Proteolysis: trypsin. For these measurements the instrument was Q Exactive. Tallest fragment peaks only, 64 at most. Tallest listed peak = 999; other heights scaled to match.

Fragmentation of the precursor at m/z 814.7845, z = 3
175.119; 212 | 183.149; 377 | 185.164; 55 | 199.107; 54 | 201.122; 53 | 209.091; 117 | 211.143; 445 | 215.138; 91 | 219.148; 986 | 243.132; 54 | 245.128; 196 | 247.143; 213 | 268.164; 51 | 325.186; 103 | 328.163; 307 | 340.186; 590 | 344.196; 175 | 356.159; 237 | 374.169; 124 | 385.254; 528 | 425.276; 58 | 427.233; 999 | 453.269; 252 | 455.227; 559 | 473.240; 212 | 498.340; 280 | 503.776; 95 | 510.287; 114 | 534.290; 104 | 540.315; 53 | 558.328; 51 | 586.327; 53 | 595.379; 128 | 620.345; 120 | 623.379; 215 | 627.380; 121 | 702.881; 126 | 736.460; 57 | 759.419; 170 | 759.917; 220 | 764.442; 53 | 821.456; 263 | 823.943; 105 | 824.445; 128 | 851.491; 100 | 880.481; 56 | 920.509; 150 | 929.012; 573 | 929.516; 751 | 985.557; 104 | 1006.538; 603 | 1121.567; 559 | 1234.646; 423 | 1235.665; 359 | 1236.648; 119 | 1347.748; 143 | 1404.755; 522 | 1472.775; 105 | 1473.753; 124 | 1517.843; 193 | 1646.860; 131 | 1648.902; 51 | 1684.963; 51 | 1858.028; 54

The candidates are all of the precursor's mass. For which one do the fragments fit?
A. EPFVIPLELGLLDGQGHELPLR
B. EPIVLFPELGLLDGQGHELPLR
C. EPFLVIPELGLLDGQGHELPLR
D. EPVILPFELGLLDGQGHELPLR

Choose A, EPFVIPLELGLLDGQGHELPLR.

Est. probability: 0.99
Fragment ions: 175.119 [y1 +R], 385.254 [y3 +PL], 498.340 [y4 +L], 627.380 [y5 +E], 764.442 [y6 +H], 821.456 [y7 +G], 1006.538 [y9 +GQ], 503.776 [y9 2+], 1121.567 [y10 +D], 1234.646 [y11 +L], 1347.748 [y12 +L], 1404.755 [y13 +G], 702.881 [y13 2+], 1517.843 [y14 +L], 759.419 [y14 2+], 1646.860 [y15 +E], 823.943 [y15 2+], 880.481 [y16 2+ +L], 929.012 [y17 2+ +P], 985.557 [y18 2+ +I], 374.169 [b3 +EPF], 473.240 [b4 +V], 586.327 [b5 +I], 920.509 [y17-NH3 2+], 209.091 [b2-H2O], 356.159 [b3-H2O], 455.227 [b4-H2O], 199.107 [a2], 558.328 [a5], 183.149 [internal IP-CO], 211.143 [internal IP], 215.138 [internal LE-CO], 219.148 [internal FV-CO], 243.132 [internal LE], 245.128 [internal PF], 247.143 [internal FV], 340.186 [internal PLE], 344.196 [internal PFV], 453.269 [internal IPLE], 510.287 [internal PLELG], 759.917 [y14 2+ isotope], 824.445 [y15 2+ isotope], 929.516 [y17 2+ isotope]